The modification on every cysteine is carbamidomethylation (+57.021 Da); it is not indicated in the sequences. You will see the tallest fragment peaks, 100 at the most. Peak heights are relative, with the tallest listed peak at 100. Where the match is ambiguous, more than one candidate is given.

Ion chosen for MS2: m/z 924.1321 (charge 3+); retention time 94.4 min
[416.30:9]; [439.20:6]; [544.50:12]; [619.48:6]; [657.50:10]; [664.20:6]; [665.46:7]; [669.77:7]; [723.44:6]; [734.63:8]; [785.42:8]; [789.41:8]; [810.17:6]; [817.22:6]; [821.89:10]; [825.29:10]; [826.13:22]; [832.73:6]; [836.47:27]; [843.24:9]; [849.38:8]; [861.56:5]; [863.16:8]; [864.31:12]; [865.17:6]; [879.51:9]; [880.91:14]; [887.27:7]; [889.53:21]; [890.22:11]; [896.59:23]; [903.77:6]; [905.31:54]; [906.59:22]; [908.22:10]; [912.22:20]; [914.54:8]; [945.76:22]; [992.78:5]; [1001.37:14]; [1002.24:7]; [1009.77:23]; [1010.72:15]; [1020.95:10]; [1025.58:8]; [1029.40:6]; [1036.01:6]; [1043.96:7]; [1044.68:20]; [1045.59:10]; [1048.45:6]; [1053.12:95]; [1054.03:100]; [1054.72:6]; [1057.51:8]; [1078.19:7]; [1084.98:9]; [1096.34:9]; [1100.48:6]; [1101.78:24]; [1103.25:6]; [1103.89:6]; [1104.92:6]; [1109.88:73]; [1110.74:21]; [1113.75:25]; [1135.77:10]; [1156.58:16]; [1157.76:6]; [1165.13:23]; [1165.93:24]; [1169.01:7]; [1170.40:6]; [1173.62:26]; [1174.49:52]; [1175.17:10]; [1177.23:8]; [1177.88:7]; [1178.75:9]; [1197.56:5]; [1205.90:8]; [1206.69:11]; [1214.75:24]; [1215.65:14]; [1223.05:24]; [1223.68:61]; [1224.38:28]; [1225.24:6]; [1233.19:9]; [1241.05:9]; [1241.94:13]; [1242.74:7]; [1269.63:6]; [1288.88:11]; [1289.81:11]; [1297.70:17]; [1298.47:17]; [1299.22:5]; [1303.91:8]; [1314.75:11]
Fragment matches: -
Best match: unknown
Precursor neutral mass: 2769.374 Da

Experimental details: Sample source (organism): Homo sapiens. Conditions of this sample: strain: HEK293T; material: stress granule cores (cells); genotype: Halo-FLAG-G3BP1 expression; treatment: sodium arsenite stress then recovery, VL1 UV crosslinking; dose: 300 µM arsenite, 30 min; extract: anti-FLAG immunoprecipitation of G3BP1-proximal proteins. The proteins underwent trypsin digestion. Precursors were fragmented using CID; instrument: LTQ Orbitrap. Low-resolution MS/MS; allow 0.5 m/z on fragment masses.